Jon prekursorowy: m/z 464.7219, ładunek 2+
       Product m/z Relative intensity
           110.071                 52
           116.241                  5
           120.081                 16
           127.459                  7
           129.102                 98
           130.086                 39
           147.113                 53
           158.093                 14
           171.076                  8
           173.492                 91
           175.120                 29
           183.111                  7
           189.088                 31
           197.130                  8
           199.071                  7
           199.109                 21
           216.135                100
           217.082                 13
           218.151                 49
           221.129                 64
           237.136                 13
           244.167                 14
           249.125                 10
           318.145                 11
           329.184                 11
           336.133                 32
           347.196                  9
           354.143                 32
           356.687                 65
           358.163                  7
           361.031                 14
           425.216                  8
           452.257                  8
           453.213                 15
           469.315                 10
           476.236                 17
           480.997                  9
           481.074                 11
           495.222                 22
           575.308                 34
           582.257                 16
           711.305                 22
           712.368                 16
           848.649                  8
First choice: SEHVEEAK, high, 99%
Mods: none
Elemental formula: C38H61N11O16
Precursor error: -0.6 ppm
Explained intensity: 59%
Bonds covered: 6 of 7
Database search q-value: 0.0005
Protein: Syntaxin-3 (STX3, Q13277)
Position in protein: 50-57
Species: Homo sapiens
Peaks accounted for: y1+ +K 147.113 | y2+ +A 218.151 | y3+ +E 347.196 | y4+ +E 476.236 | y5+ +V 575.308 | y6+ +H 712.368 | y6++ 356.687 | b2+ +SE 217.082 | b3+ +H 354.143 | b4+ +V 453.213 | b5+ +E 582.257 | b6+ +E 711.305 | y1-H2O+ 129.102 | y1-NH3+ 130.086 | y3-H2O+ 329.184 | b2-H2O+ 199.071 | b3-H2O+ 336.133 | a2+ 189.088 | a4+ 425.216 | int. HV 237.136 | int. VEE 358.163 | int. EHVE 495.222 | H immonium 110.071

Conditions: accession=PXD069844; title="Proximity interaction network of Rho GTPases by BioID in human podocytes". Derived from Homo sapiens. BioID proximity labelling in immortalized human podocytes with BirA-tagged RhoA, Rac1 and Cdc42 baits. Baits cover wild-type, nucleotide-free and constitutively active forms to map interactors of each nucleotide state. Conditions of this sample: material: immortalized podocytes, streptavidin pulldown; treatment: BioID bait Rac1; genotype: wild type. The proteins were cleaved with trypsin. Acquisition was done on Orbitrap Fusion.